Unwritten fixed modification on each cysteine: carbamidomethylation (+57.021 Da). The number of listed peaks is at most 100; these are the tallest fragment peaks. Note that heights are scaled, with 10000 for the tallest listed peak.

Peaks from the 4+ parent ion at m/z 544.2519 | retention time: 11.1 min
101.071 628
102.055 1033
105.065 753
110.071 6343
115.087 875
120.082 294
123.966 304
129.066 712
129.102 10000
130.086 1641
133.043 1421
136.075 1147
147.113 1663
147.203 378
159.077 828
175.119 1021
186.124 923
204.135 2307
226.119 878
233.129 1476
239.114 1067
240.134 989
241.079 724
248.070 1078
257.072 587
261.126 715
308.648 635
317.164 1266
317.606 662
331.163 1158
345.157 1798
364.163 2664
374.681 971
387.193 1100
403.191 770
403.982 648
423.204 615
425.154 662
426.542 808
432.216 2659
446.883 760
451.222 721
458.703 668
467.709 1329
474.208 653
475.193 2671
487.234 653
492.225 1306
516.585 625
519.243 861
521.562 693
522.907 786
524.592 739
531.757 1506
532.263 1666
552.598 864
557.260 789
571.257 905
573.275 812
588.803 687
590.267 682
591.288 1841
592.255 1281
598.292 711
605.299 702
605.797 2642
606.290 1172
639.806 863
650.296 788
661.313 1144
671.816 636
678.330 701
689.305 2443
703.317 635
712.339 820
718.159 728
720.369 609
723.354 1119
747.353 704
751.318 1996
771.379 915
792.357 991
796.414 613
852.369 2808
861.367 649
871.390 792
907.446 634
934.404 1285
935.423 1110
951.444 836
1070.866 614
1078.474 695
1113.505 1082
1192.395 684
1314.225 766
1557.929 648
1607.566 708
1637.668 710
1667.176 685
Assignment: HERTHSGEKPYTCVQCGK (firm)
Molecular formula: C89H140N30O30S2
Calculated mass: 2172.9793 Da
Backbone bonds with an ion: 14 of 17
Precursor neutral mass: 2172.978 Da
Residues whose order the peaks leave open: H1-R3, T4-H5
Ions assigned:
ion	m/z
y1	147.113
y2	204.135
y3	364.163
y4	492.225
y5	591.288
y6	751.318
y7	852.369
b3	423.204
b5	661.313
b5++	331.163
b6++	374.681
b7++	403.191
b8	934.404
b8++	467.709
b9++	531.757
b10+++	387.193
b12++	712.339
b13++	792.357
y1-H2O	129.102
y1-NH3	130.086
y2-H2O	186.124
y4-NH3	475.193
b8-H2O++	458.703
a2	239.114
imm(Q)	101.071
imm(E)	102.055
imm(H)	110.071
imm(C(cam))	133.043
imm(Y)	136.075
b9++ isotope	532.263

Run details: Recorded for this sample: run type: standard. Fragmented by HCD. No biological sample was used; the peptides were synthesised.